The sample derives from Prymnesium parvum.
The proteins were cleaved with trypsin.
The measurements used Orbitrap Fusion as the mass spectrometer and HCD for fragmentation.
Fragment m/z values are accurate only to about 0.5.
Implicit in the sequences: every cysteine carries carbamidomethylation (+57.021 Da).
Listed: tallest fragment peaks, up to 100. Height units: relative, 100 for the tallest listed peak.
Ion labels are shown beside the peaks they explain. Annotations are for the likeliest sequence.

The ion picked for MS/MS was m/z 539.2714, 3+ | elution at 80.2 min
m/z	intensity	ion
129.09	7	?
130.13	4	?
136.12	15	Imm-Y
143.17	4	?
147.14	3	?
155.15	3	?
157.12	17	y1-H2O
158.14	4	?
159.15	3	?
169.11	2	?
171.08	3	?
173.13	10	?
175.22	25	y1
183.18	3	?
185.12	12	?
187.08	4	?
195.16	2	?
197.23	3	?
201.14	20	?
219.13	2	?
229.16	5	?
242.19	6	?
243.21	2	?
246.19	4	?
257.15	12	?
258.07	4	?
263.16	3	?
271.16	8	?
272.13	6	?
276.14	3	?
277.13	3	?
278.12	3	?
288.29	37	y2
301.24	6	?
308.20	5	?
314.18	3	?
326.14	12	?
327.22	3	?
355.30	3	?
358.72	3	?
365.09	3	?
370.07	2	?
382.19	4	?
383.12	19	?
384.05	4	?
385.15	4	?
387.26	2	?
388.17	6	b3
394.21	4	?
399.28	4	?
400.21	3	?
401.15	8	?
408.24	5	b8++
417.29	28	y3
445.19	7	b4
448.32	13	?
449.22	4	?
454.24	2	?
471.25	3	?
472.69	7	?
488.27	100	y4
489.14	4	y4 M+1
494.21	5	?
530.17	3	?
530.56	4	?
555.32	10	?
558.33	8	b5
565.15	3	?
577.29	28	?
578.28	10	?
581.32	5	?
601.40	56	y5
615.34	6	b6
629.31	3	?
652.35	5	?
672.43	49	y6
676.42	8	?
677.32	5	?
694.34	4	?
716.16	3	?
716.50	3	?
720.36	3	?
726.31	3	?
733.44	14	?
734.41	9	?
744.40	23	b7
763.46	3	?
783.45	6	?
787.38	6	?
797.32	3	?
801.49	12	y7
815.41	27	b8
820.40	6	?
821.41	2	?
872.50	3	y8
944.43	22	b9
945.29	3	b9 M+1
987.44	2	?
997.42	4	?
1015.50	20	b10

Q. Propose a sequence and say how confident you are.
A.
  YSHGLGEAEALAELR (0.99)

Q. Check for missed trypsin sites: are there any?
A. None were missed.